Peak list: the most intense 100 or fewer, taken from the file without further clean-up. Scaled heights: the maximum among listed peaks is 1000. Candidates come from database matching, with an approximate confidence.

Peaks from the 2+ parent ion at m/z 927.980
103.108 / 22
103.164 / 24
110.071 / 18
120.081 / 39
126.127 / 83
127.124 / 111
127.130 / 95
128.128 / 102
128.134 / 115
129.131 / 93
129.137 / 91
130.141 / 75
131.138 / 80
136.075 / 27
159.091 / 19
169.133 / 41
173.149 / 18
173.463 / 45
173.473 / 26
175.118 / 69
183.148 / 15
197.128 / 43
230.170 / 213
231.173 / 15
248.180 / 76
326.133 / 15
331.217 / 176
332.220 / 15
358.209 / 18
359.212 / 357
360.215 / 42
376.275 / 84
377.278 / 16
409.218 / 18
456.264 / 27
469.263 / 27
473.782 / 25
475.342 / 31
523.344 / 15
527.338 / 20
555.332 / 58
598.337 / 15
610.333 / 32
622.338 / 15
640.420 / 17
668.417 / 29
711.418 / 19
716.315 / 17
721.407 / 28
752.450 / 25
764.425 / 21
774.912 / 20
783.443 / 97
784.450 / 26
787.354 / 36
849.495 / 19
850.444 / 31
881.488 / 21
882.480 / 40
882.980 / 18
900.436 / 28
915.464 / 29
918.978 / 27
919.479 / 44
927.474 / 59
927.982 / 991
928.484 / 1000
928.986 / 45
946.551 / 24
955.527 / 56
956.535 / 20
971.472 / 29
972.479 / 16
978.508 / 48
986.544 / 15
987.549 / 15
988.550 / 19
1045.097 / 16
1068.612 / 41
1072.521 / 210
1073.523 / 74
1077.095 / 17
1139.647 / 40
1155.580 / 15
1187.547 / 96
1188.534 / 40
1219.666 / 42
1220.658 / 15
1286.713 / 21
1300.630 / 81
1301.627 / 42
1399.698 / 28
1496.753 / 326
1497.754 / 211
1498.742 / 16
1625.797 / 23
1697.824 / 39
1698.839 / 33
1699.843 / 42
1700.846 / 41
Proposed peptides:
* [TMT6plex]-EPVIDTALAFC[Carbamidomethyl]YAR, very high, 99%
Modifications: a TMT 6/10/11-plex tag on the N-terminus and carbamidomethylation on C11 | Formula: C81[13C]4H132N19[15N]O24S | Protein: Clathrin heavy chain (CTHT_0072960, G0SHQ1) | Taxon: Chaetomium thermophilum | Observed mass: 1853.945 Da | Order not fixed by the main ion series: Y12-A13
Peak assignments:
175.118: y1
409.218: y3
716.315: y5
787.354: y6
900.436: y7
971.472: y8
1072.521: y9
1187.547: y10
1300.630: y11
1399.698: y12
1496.753: y13
359.212: b1
456.264: b2
555.332: b3
668.417: b4
783.443: b5
955.527: b7
1068.612: b8
1139.647: b9
1286.713: b10
331.217: a1
527.338: a3
640.420: a4
918.978: precursor-H2O++
927.982: precursor++
169.133: PV-CO internal
197.128: PV internal
120.081: imm. F
136.075: imm. Y
230.170: intact tag
126.127: reporter ion
127.124: reporter ion
127.130: reporter ion
128.128: reporter ion
128.134: reporter ion
129.131: reporter ion
129.137: reporter ion
130.141: reporter ion
131.138: reporter ion
231.173: intact tag isotope
332.220: a1 isotope
360.215: b1 isotope
784.450: b5 isotope
919.479: precursor-H2O++ isotope
928.484: precursor++ isotope
928.986: precursor++ 2nd isotope
956.535: b7 isotope
972.479: y8 isotope
1073.523: y9 isotope
1301.627: y11 isotope
1497.754: y13 isotope

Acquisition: The sample under study is from Thermochaetoides thermophila. Sample details: strain: CGMCC 3.17990; material: mycelium; medium: CCM medium; time: 3 days growth; temperature: 30, 50 and 55 °C mixed in one TMT set; fraction: 6. Enzyme: trypsin. Acquisition details: instrument Q Exactive Plus, fragmentation HCD.